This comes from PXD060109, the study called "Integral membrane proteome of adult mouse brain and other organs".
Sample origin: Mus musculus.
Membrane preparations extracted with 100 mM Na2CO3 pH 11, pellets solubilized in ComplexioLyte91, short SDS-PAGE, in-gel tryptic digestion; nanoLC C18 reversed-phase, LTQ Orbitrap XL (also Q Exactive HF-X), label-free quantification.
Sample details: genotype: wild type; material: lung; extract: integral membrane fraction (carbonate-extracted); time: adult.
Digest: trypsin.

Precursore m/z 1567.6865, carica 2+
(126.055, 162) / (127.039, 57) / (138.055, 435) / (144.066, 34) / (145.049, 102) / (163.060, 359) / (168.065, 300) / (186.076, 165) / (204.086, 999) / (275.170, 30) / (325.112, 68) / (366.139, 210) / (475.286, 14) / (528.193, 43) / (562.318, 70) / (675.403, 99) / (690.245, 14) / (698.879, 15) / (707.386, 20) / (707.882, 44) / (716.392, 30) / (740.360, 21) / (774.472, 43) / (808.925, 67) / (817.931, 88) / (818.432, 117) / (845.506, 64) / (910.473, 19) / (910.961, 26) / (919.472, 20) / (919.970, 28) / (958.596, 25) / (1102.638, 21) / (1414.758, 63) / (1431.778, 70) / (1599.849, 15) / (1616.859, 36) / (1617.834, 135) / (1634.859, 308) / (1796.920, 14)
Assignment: QSN[+1702.5813]GSIAVISSLAGK
ID confidence: probable, 90%
Calculated mass: 3133.3542 Da | Bond coverage: 8 of 14 | Protein match: 11-beta-hydroxysteroid dehydrogenase 1 (Hsd11b1, P50172) | Location: 160-174 | Species: Mus musculus | Residues the ladder does not order: Q1-N3, G4-S5, S11-L12, A13-K15
Peak identities:
275.170 → y3
475.286 → y5
562.318 → y6
675.403 → y7
774.472 → y8
845.506 → y9
958.596 → y10
1102.638 → y12
740.360 → b8-17
138.055 → oxonium HexNAc fragment
144.066 → oxonium HexNAc fragment
168.065 → oxonium HexNAc-2H2O
186.076 → oxonium HexNAc-H2O
204.086 → oxonium HexNAc
366.139 → oxonium HexHexNAc
528.193 → oxonium Hex2HexNAc
716.392 → Y0^2+
817.931 → Y1^2+
919.472 → Y2^2+
1431.778 → Y0
1634.859 → Y1
818.432 → Y1^2+ M+1
919.970 → Y2^2+ M+1